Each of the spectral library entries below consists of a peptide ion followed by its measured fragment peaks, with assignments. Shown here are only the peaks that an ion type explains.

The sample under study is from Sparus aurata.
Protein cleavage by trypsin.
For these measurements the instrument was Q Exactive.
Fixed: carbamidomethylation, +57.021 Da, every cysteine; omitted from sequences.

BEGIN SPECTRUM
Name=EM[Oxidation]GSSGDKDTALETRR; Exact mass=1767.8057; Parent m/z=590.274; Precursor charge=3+
| mass/charge | INTENSITY % | ion |
| ----- | ----- | ----- |
| 175.118 | 40 | y1 |
| 213.086 | 37 | b2-CH4SO |
| 259.073 | 32 | b2-H2O |
| 423.742 | 26 | y7²⁺ |
| 481.254 | 9 | y8²⁺ |
| 545.301 | 29 | y9²⁺ |
| 568.941 | 9 | precursor-CH4SO³⁺ |
| 584.270 | 26 | precursor-H2O³⁺ |
| 631.325 | 27 | y11²⁺ |
| 674.840 | 45 | y12²⁺ |
| 718.359 | 14 | y13²⁺ |
| 738.358 | 14 | y14-NH3²⁺ |
| 746.867 | 100 | y14²⁺ |
END SPECTRUM
Conf.: near certain

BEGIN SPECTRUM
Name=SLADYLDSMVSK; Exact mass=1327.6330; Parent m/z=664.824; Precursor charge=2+
| mass/charge | INTENSITY % | ion |
| ----- | ----- | ----- |
| 104.053 | 10 | imm M |
| 129.102 | 19 | y1-H2O |
| 130.086 | 8 | y1-NH3 |
| 136.075 | 24 | imm Y |
| 147.112 | 12 | y1 |
| 157.133 | 5 | internal LA-CO |
| 159.075 | 2 | internal AD-CO |
| 173.128 | 100 | a2 |
| 183.112 | 3 | b2-H2O |
| 185.127 | 3 | internal LA |
| 187.070 | 3 | internal AD |
| 201.122 | 52 | b2 |
| 229.117 | 3 | internal LD |
| 234.143 | 13 | y2 |
| 244.164 | 5 | a3 |
| 254.148 | 3 | b3-H2O |
| 272.159 | 7 | b3 |
| 300.154 | 3 | internal LAD |
| 316.148 | 3 | internal LDS |
| 333.211 | 6 | y3 |
| 334.105 | 2 | internal DSM |
| 350.133 | 5 | internal ADY |
| 387.185 | 5 | b4 |
| 392.178 | 2 | internal DYL |
| 433.173 | 2 | internal DSMV |
| 464.251 | 3 | y4 |
| 551.283 | 11 | y5 |
| 779.392 | 15 | y7 |
| 942.454 | 10 | y8 |
| 1057.480 | 11 | y9 |
| 1128.516 | 20 | y10 |
END SPECTRUM
Conf.: near certain

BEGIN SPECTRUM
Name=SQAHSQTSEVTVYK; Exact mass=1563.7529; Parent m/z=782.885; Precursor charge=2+
| mass/charge | INTENSITY % | ion |
| ----- | ----- | ----- |
| 110.071 | 46 | imm H |
| 129.102 | 47 | y1-H2O |
| 130.085 | 13 | y1-NH3 |
| 136.075 | 29 | imm Y |
| 147.112 | 45 | y1 |
| 181.107 | 9 | internal AH-CO |
| 201.121 | 9 | internal VT |
| 209.102 | 19 | internal AH |
| 216.096 | 25 | b2 |
| 229.117 | 13 | internal EV |
| 287.133 | 14 | b3 |
| 292.163 | 11 | y2-H2O |
| 310.174 | 100 | y2 |
| 396.197 | 15 | a4 |
| 405.178 | 9 | b8-H2O²⁺ |
| 409.241 | 13 | y3 |
| 424.190 | 35 | b4 |
| 478.702 | 13 | b9²⁺ |
| 510.290 | 19 | y4 |
| 511.223 | 28 | b5 |
| 569.757 | 26 | b11-H2O²⁺ |
| 631.311 | 15 | y11-NH3²⁺ |
| 639.279 | 17 | b6 |
| 639.815 | 45 | y11²⁺ |
| 666.327 | 8 | y12-H2O²⁺ |
| 666.828 | 14 | y12-NH3²⁺ |
| 722.316 | 8 | b7-H2O |
| 740.328 | 11 | b7 |
| 926.476 | 11 | y8 |
| 938.389 | 13 | b9-H2O |
| 956.402 | 19 | b9 |
| 1054.529 | 9 | y9 |
| 1055.464 | 12 | b10 |
| 1138.508 | 29 | b11-H2O |
| 1141.568 | 39 | y10 |
| 1156.522 | 19 | b11 |
| 1237.576 | 20 | b12-H2O |
| 1255.587 | 10 | b12 |
| 1278.613 | 9 | y11 |
| 1349.663 | 12 | y12 |
END SPECTRUM
Conf.: near certain

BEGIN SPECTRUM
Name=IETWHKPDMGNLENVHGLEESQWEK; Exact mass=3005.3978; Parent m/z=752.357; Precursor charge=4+
| mass/charge | INTENSITY % | ion |
| ----- | ----- | ----- |
| 213.086 | 15 | internal PD |
| 215.139 | 91 | a2 |
| 216.097 | 18 | internal SQ |
| 223.107 | 12 | y3-NH3²⁺ |
| 228.134 | 12 | internal NL |
| 243.133 | 77 | b2 |
| 258.144 | 24 | y2-H2O |
| 266.160 | 56 | internal HK |
| 276.155 | 19 | y2 |
| 324.144 | 15 | internal WH |
| 344.181 | 20 | b3 |
| 425.192 | 29 | internal TWH |
| 462.233 | 17 | y3 |
| 553.288 | 13 | internal TWHK |
| 621.790 | 39 | y10²⁺ |
| 677.322 | 16 | y5 |
| 792.867 | 23 | y13²⁺ |
| 806.365 | 25 | y6 |
| 826.387 | 27 | y21³⁺ |
| 833.380 | 18 | b14²⁺ |
| 849.409 | 13 | y14²⁺ |
| 849.909 | 15 | y14²⁺ M+1 |
| 906.437 | 11 | y15²⁺ |
| 922.097 | 29 | y23³⁺ |
| 934.942 | 16 | y16²⁺ |
| 935.408 | 24 | y7 |
| 965.111 | 12 | y24³⁺ |
| 965.443 | 42 | y24³⁺ M+1 |
| 1000.459 | 19 | y17²⁺ |
| 1048.495 | 17 | y8 |
| 1097.991 | 21 | y19-NH3²⁺ |
| 1105.512 | 93 | y9 |
| 1106.507 | 100 | y19²⁺ |
| 1170.547 | 14 | y20²⁺ |
| 1242.568 | 42 | y10 |
END SPECTRUM
Conf.: near certain